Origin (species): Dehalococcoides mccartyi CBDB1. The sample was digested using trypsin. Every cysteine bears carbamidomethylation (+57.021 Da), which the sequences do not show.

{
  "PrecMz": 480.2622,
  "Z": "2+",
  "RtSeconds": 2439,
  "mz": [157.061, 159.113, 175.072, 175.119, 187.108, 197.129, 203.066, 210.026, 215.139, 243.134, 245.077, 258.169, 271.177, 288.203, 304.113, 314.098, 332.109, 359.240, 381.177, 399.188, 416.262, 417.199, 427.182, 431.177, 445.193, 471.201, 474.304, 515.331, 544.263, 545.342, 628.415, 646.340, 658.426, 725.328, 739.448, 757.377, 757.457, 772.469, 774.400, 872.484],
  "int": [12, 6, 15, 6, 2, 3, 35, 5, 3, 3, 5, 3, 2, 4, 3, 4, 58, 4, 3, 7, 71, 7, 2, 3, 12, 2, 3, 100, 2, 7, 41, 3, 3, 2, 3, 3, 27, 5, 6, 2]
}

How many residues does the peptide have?
Length: 9 residues.

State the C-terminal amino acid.
R (arginine).

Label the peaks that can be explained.
y1 (175.119), y2 (288.203), y3 (359.240), y4 (416.262), y5 (515.331), y5(2+) (258.169), y6 (628.415), y7 (757.457), y8 (872.484), b2 (203.066), b3 (332.109), b4 (445.193), b5 (544.263), y2-NH3 (271.177), y7-H2O (739.448), b3-H2O (314.098), b4-H2O (427.182), a2 (175.072), a3 (304.113), a4 (417.199), internal EI-CO (215.139), internal EI (243.134), internal DE (245.077)

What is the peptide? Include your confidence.
SDEIVGAIR (high, 99%)
Likely interfering peptide: TSNIASIVR/2 at m/z 480.78, with y4 (474.304), y5 (545.342), y6 (658.426), y7 (772.469)